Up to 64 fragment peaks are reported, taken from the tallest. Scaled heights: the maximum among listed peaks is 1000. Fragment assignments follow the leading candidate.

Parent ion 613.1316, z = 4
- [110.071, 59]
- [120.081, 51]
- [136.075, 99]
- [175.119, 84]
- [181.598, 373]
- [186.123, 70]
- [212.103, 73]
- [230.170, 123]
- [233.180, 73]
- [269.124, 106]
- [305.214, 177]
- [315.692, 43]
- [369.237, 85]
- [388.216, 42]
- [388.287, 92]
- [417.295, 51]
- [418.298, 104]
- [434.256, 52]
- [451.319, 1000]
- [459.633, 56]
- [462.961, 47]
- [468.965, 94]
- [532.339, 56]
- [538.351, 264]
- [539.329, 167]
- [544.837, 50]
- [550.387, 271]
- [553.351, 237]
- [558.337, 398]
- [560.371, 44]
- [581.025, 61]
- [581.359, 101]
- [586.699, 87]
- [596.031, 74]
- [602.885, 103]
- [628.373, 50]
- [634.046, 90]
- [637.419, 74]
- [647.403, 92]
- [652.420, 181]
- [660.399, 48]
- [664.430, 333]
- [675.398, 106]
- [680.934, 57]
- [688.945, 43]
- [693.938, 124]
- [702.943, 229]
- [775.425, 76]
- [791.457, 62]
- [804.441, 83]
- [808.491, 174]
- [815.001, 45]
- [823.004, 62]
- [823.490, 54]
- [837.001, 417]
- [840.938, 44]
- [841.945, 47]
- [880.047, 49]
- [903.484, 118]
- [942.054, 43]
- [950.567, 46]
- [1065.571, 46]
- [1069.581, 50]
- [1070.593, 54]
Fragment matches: int. PN 212.10; int. PNG 269.12; whole tag 305.21; b4+++ 369.24; y1 451.32; b7+++ 468.97; b9+++ 539.33; b4-NH3++ 544.84; y2 550.39; b4++ 553.35; b10+++ 558.34; b11+++ 596.03; b5++ 602.89; b12+++ 634.05; y3-NH3 647.40; b6++ 652.42; y3 664.43; b7-H2O++ 693.94; b7++ 702.94; b9++ 808.49; b10++ 837.00; b12-NH3++ 942.05; b12++ 950.57
Hits:
1. (tmtpro)-RK(tmtpro)PDVVTPNGLNVK(tmtpro) (confidence 99%)
Elemental formula: C91[13C]21H192N24[15N]6O29
Precursor error: -1.0 ppm
Backbone bonds with an ion: 9 of 13
Taxon: Mus musculus

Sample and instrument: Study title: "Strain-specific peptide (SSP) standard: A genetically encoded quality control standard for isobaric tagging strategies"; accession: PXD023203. Origin (species): Mus musculus. Recorded for this sample: material: liver; mixed channels: liver from 8 mouse strains (129S1/SvImJ, A/J, C57BL/6J, CAST/EiJ, NOD/ShiLtJ, NZO/HlLtJ, PWK/PhJ, WSB/EiJ). The protein sample was treated with trypsin for digestion. Data were collected with HCD fragmentation on Orbitrap Eclipse.